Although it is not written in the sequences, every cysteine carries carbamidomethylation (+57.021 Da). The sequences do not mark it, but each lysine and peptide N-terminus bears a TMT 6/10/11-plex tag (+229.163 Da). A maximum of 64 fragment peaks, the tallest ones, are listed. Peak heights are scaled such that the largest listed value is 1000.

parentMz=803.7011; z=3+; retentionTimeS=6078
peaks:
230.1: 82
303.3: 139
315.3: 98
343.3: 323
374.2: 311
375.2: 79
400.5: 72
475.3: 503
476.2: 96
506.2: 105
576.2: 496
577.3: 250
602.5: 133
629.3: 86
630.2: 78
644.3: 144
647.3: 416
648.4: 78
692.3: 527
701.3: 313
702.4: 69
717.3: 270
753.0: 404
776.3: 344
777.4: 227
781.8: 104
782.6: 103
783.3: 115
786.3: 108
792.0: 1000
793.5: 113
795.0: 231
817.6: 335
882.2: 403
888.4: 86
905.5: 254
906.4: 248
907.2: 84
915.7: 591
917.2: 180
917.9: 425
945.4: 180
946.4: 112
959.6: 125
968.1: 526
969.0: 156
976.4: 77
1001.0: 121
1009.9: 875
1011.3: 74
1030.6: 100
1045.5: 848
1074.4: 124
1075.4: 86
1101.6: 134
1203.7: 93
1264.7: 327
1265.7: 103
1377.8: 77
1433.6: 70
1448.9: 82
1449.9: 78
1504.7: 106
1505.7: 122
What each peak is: y2 = 303.3; b1 = 343.3; y3 = 374.2; y3 isotope = 375.2; y4 = 475.3; y4 isotope = 476.2; y5 = 576.2; y5 isotope = 577.3; b9^2+ = 602.5; y6-H2O = 629.3; b4 = 644.3; y6 = 647.3; y6 isotope = 648.4; b5 = 701.3; b5 isotope = 702.4; b11^2+ = 717.3; b12^2+ = 753.0; y7 = 776.3; b13^2+ = 817.6; b14^2+ = 882.2; y8-NH3 = 888.4; y8 = 905.5; b15^2+ = 917.2; b7 = 945.4; b7 isotope = 946.4; b16^2+ = 968.1; y9 = 976.4; b8 or y10-NH3 = 1074.4; b9 = 1203.7; b11 = 1433.6; b12 = 1504.7; b12 isotope = 1505.7
Rank 1: IGPFGDEEEDDAEEATTAQR (very high)
Intensity explained: 49%
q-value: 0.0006
Protein: Eukaryotic translation initiation factor 3 subunit H (PAPYR_3760, A0ABQ8ULH4)
Species: Paratrimastix pyriformis
Neutral mass: 2408.081 Da
Residues the ladder does not order: G2-F4, D6-E7, Q19-R20

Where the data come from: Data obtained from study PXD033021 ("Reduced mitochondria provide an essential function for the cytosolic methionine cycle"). Origin (species): Paratrimastix pyriformis. The sample: material: cells; tmt channels: differential centrifugation subcellular fractions (LOPIT). The digestion used trypsin. Precursors were fragmented using CID; instrument: Orbitrap Fusion. Fragment masses are of low resolution, good to about 0.5 m/z.